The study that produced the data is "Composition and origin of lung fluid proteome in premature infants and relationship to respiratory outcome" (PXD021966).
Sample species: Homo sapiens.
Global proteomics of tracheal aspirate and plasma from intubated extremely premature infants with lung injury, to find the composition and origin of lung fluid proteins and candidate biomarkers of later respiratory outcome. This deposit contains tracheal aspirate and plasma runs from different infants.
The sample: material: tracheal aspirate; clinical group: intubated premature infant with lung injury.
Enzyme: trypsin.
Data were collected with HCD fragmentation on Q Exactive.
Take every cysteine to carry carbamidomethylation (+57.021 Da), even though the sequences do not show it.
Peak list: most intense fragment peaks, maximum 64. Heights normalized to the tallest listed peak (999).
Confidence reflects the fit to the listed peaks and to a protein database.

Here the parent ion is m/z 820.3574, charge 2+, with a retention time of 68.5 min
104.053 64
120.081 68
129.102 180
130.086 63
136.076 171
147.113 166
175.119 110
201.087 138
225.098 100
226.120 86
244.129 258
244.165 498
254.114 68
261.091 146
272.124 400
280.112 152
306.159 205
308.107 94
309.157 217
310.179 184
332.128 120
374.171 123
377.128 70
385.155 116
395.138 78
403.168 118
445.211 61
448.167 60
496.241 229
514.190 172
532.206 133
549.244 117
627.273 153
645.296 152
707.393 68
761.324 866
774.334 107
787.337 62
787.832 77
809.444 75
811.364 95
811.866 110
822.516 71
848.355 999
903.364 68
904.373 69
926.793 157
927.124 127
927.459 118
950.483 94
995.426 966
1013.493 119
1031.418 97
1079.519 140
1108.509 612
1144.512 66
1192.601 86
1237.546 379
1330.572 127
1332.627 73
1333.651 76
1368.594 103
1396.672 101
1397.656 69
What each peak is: imm. M at 104.053, imm. F at 120.081, y1 at 175.119, b2 at 201.087, a3 at 244.129, b3-H2O at 254.114, internal-ME at 261.091, b3 at 272.124, y2 at 306.159, internal-AME at 332.128, b4-H2O at 385.155, b4 at 403.168, internal-AMEL at 445.211, b5-H2O at 514.190, b5 at 532.206, y4 at 549.244, b6-H2O at 627.273, b6 at 645.296, y6 at 761.324, y7 at 848.355, y8 at 995.426, y9 at 1108.509, y10 at 1237.546, y11 at 1368.594
Candidate peptides: {"EAAMELFSPDQDMR": 0.99}
Mods: none
Calculated monoisotopic mass: 1638.7018 Da
Cleavages seen: 10 of 13
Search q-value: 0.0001
Organism: Homo sapiens
Termini: one end was not made by the enzyme
Order not fixed by the main ion series: E1-A2, P9-D10, Q11-D12